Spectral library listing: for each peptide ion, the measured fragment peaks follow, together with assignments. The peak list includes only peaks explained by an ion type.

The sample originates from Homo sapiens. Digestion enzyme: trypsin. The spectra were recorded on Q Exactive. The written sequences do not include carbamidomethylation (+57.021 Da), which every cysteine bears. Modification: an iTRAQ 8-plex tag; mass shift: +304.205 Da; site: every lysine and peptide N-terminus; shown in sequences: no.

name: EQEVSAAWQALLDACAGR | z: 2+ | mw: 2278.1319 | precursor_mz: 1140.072
         m/z    Rel. Int.          Ion
--------------------------------------
     101.071           12        Imm-Q
     158.092           11       y1-NH3
     159.092           22        Imm-W
     175.119           27           y1
     305.210           28   intact tag
     434.251           65           b1
     534.245          100           y5
     562.307           25           b2
     649.270           19           y6
     663.357           13           a3
     691.351           54           b3
     790.426           26           b4
     875.447           11           y8
     877.458           19           b5
     946.478           18           y9
     948.493           18           b6
    1019.530           21           b7
    1074.539           10          y10
    1260.601           13          y11
    1331.644           14          y12
    1402.679            6          y13
    1489.708           22          y14
END
Confidence: confident